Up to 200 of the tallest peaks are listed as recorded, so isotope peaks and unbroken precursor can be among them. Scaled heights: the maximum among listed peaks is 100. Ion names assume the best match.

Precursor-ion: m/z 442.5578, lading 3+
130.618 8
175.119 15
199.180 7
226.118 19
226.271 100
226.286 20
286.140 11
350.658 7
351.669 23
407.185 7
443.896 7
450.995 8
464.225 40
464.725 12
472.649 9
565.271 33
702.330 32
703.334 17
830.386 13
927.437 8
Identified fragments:
m/z 175.119: y1
m/z 565.271: y5
m/z 702.330: y6
m/z 351.669: y6²⁺
m/z 830.386: y7
m/z 927.437: y8
m/z 464.225: y8²⁺
m/z 286.140: b3
m/z 407.185: y7-NH3²⁺
m/z 226.118: internal PQ
m/z 464.725: y8²⁺ 13C
m/z 703.334: y6 13C
Candidate: DGLLPQHGFADR
Estimated probability: 0.99
Mods: none; Explained intensity: 58%; Backbone bonds with an ion: 6 of 11; Organism: Chlamydomonas reinhardtii; Residues the ladder does not order: D1-L3, G8-D11

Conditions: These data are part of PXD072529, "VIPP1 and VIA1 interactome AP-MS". Species listed for the study: Synechocystis sp. PCC 6803 and Chlamydomonas reinhardtii. Protein digestion was performed with trypsin. The technique used to fragment the peptides was HCD.